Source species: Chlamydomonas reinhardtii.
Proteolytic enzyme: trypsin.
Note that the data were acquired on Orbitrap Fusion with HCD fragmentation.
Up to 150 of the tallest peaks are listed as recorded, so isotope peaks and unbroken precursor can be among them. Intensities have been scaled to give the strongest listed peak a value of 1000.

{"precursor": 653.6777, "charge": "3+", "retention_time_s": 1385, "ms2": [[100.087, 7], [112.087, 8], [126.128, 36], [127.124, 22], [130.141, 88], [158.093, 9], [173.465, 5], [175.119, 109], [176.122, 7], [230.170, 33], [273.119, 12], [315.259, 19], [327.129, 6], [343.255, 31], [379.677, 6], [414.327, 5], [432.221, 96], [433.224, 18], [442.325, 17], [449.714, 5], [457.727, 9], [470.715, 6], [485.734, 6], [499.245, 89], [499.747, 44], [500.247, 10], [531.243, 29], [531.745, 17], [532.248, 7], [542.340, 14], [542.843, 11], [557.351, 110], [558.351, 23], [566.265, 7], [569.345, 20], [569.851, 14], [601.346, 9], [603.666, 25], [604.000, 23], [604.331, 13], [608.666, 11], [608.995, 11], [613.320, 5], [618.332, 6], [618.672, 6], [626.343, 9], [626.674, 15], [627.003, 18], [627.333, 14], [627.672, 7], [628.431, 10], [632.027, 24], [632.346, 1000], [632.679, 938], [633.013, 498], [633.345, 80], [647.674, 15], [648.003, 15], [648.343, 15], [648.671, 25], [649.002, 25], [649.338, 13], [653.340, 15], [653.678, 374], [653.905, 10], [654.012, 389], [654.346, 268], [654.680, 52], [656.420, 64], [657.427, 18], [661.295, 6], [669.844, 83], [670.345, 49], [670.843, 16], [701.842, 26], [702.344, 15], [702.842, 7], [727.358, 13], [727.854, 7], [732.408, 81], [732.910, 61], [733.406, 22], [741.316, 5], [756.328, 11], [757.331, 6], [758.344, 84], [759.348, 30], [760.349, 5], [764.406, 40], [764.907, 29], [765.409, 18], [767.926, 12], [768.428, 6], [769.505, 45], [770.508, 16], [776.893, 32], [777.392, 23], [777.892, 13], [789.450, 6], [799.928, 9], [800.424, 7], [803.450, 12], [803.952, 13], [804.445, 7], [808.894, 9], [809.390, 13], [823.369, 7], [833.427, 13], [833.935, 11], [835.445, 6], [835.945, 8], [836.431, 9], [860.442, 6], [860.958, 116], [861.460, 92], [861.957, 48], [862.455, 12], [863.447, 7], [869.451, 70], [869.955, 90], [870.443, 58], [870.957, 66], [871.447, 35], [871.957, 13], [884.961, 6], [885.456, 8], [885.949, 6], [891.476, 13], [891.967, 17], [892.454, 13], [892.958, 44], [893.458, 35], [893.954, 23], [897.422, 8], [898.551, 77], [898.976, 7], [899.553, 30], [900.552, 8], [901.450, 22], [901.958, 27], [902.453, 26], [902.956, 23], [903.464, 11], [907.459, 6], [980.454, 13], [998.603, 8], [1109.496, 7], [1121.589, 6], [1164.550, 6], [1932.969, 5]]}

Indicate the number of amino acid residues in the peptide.
It contains 15 residues.

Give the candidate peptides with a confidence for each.
(tmt)-IVDVLEM(ox)RPNDAADR
Match probability: 0.99

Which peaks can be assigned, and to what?
112.09 (imm(R-17)), 126.13 (tag reporter), 127.12 (tag reporter), 130.14 (tag reporter), 158.09 (y1-17), 175.12 (y1), 176.12 (y1 iso1), 230.17 (tag ion), 273.12 (y2-17), 315.26 (a1), 327.13 (PND internal), 343.26 (b1), 379.68 (y7^2+), 414.33 (a2), 432.22 (y4), 433.22 (y4 iso1), 442.33 (b2), 457.73 (y8^2+), 499.25 (y9-64^2+), 499.75 (y9-64^2+ iso1), 500.25 (y9-64^2+ iso2), 531.24 (y9^2+), 531.75 (y9^2+ iso1), 532.25 (y9^2+ iso2), 557.35 (b3), 558.35 (b3 iso1), 601.35 (b8^2+), 632.35 (parent-64^3+), 632.68 (parent-64^3+ iso1), 633.01 (parent-64^3+ iso2), 633.35 (parent-64^3+ iso3), 647.67 (parent-18^3+), 648.00 (parent-18^3+ iso1), 648.34 (parent-18^3+ iso2), 653.68 (parent^3+), 654.01 (parent^3+ iso1), 654.35 (parent^3+ iso2), 654.68 (parent^3+ iso3), 656.42 (b4), 657.43 (b4 iso1), 661.30 (y6), 669.84 (y12-64^2+), 670.35 (y12-64^2+ iso1), 670.84 (y12-64^2+ iso2), 701.84 (y12^2+), 702.34 (y12^2+ iso1), 702.84 (y12^2+ iso2), 741.32 (y7-17), 758.34 (y7), 759.35 (y7 iso1), 760.35 (y7 iso2), 764.41 (b11^2+), 764.91 (b11^2+ iso1), 765.41 (b11^2+ iso2), 769.51 (b5), 770.51 (b5 iso1), 776.89 (y14-64^2+), 777.39 (y14-64^2+ iso1), 777.89 (y14-64^2+ iso2), 799.93 (b12^2+), 800.42 (b12^2+ iso1), 808.89 (y14^2+), 809.39 (y14^2+ iso1), 835.45 (b13^2+), 835.95 (b13^2+ iso1), 892.96 (b14^2+), 893.46 (b14^2+ iso1), 893.95 (b14^2+ iso2), 897.42 (y8-17), 898.55 (b6), 899.55 (b6 iso1), 900.55 (b6 iso2)

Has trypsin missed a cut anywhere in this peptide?
Count: 0.